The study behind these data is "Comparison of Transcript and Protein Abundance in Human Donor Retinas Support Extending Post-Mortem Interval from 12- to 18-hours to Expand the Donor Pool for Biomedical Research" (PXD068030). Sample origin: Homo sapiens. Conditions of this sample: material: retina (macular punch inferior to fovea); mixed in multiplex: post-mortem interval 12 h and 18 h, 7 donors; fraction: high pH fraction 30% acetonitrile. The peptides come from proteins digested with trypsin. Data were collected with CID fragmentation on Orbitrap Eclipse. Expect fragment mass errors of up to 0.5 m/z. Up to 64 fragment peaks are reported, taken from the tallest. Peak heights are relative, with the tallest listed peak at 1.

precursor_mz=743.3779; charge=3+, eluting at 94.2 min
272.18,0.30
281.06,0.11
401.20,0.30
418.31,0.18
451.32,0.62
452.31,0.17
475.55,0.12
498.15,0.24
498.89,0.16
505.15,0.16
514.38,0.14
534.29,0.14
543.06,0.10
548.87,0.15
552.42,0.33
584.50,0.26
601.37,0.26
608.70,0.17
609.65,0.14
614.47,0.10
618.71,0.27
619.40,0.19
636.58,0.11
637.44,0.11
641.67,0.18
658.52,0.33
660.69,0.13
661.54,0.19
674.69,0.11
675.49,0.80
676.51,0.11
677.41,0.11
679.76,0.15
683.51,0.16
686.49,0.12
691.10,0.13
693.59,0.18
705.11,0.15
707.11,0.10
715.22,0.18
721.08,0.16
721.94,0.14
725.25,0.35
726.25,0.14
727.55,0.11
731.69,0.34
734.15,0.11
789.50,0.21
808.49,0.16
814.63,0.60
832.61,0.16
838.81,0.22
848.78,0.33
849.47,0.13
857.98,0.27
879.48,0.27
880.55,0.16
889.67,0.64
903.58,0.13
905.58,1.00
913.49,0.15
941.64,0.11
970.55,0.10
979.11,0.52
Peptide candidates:
#1 (tmtpro)-GLWQTC(cam)GELMFSLEPR (0.90)
Modified residues: a TMTpro tag on the N-terminus and carbamidomethylation on C6
Elemental formula: C93[13C]7H155N23[15N]2O28S2
Precursor error: +1.3 ppm
Explained intensity: 33%
Taxon: Homo sapiens
Measured neutral mass: 2227.112 Da
Order not shown by the fragments: G1-Q4, T5-L9, M10-F11, P15-R16
Labelled peaks: y2 272.18; y3 401.20; y4 514.38; y5 601.37; b9²⁺ 675.49; b4 789.50; b11²⁺ 814.63; b12²⁺ 857.98; y7 879.48; y7+i 880.55; b13-H2O²⁺ 905.58; b14²⁺ 979.11